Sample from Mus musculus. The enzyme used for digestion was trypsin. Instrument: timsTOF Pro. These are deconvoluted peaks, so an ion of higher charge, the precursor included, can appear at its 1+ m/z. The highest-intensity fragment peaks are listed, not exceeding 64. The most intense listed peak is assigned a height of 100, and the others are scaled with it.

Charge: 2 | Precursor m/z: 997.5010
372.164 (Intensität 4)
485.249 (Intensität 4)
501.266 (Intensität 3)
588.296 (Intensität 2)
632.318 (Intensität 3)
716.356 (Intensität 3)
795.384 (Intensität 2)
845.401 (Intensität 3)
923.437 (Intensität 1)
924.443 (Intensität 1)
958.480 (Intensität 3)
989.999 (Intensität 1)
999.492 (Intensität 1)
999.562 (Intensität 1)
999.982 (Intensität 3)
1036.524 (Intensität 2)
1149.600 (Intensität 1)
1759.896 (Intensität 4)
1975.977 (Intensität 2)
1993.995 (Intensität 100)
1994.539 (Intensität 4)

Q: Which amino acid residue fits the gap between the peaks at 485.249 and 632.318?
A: The gap equals 147.069 and corresponds to phenylalanine (F), which has a residue mass of 147.068.

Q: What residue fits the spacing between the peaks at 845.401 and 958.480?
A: Peak-to-peak difference 113.079; matches leucine or isoleucine (L/I), residue mass 113.084.

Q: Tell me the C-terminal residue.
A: Lysine (K)

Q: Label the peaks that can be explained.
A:
b3	372.16
b4	485.25
y4	501.27
y5	588.30
b5	632.32
y7	716.36
b6	795.38
y8	845.40
b7	923.44
b16²⁺	924.44
y9	958.48
b8	1036.52
b9	1149.60
y15	1759.90
p	1994.00

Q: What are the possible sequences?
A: {"SFHIFYQLIEGASPEQK": "99%"}